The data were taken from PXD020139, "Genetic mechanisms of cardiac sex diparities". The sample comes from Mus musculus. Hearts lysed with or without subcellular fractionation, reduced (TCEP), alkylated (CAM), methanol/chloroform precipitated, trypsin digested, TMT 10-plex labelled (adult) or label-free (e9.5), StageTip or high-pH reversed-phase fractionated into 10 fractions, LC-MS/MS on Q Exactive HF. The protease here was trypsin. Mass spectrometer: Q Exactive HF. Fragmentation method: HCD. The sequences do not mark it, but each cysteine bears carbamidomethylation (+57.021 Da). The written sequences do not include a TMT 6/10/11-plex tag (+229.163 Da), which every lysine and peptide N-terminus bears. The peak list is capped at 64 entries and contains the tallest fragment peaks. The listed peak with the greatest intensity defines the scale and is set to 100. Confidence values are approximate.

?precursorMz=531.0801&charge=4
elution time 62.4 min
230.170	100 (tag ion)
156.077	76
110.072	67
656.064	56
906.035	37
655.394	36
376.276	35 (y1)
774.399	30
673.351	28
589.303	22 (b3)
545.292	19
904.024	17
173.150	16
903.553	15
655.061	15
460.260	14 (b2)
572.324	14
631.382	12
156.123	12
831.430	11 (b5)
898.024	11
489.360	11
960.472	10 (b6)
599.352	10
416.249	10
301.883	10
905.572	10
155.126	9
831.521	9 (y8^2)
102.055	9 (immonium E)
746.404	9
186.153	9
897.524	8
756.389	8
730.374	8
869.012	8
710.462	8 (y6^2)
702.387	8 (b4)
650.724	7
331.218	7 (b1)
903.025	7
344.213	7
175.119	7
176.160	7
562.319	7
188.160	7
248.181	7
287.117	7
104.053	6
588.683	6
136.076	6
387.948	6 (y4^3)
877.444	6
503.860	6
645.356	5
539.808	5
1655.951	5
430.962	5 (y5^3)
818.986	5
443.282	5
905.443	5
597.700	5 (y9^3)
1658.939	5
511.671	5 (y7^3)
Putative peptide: TEELEEAKKK
How sure: 0.99
Could also be: nothing close
Chemical formula: C83[13C]16H169N17[15N]4O28
Calculated monoisotopic mass: 2120.2864 Da
Residues the ladder does not order: A7-K9